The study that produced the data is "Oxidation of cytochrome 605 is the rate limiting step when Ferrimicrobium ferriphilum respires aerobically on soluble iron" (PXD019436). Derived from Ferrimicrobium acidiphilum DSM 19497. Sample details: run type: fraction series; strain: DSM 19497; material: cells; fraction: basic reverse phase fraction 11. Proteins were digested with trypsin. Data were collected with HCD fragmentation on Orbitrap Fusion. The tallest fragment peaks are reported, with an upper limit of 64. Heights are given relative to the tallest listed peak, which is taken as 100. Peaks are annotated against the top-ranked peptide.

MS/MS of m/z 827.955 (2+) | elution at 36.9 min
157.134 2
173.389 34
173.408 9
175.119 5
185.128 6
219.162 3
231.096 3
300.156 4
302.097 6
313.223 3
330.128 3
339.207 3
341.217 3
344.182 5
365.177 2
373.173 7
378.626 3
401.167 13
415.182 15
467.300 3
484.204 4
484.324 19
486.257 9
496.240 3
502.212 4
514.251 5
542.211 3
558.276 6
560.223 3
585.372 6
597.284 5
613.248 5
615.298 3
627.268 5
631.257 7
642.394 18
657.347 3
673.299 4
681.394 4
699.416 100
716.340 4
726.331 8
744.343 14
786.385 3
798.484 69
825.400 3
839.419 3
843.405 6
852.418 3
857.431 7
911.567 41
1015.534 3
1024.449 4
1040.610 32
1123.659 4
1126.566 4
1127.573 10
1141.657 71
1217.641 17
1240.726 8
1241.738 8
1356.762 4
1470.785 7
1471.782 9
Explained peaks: y_1+ = 175.119, y_4+ = 484.324, y_5+ = 585.372, y_6+ = 642.394, y_7+ = 699.416, y_8+ = 798.484, y_9+ = 911.567, y_10+ = 1040.610, y_11+ = 1141.657, y_12+ = 1240.726, y_14+ = 1470.785, b_2+ = 185.128, b_3+ = 300.156, b_4+ = 415.182, b_5+ = 514.251, b_6+ = 615.298, b_7+ = 744.343, b_8+ = 857.431, y_4-NH3+ = 467.300, b_5-H2O+ = 496.240, b_6-H2O+ = 597.284, b_7-H2O+ = 726.331, b_8-H2O+ = 839.419, a_2+ = 157.134, a_5+ = 486.257, internal TQ(deam) = 231.096, internal ADD = 302.097, internal DDV = 330.128, internal TQ(deam)L = 344.182, internal ADDV = 401.167, y_12+ iso1 = 1241.738, y_14+ iso1 = 1471.782
ID: IADDVTQ(deam)LVGGTPLVR
Confidence: 99%
PTMs: deamidation on Q7; Formula: C72H123N19O25; Calculated monoisotopic mass: 1653.8938 Da; Share of listed intensity explained: 74%; Bond coverage: 12 of 15; Order not shown by the fragments: I1-A2, P13-V15